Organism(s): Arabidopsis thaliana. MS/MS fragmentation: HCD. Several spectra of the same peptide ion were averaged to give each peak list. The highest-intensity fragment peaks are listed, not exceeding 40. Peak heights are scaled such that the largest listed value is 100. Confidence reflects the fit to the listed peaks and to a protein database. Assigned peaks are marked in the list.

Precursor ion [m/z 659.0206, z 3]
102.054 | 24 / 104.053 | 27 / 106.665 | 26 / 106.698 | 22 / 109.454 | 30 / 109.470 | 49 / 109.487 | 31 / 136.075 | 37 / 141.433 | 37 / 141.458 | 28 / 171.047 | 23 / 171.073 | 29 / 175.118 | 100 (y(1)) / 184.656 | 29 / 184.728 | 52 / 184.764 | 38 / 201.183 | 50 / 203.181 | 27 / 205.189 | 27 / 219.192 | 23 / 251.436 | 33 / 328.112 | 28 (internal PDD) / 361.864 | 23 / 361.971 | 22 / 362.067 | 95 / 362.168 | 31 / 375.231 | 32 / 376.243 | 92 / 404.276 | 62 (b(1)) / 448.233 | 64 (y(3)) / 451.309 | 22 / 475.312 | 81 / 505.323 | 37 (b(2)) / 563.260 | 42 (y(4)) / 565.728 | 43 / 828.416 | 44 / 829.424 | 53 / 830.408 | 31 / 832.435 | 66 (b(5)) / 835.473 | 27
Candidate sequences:
  (itraq8)-VTPDDVATVIPN(deam)C(cam)LR (90%)
Mods: an iTRAQ 8-plex tag on the N-terminus, deamidation on N12 and carbamidomethylation on C13
Explained intensity: 24%
Source protein: Magnesium-chelatase subunit ChlI-1, chloroplastic (CHLI1, P16127)
Order taken from the database: P3-D5, V6-P11, C13-L14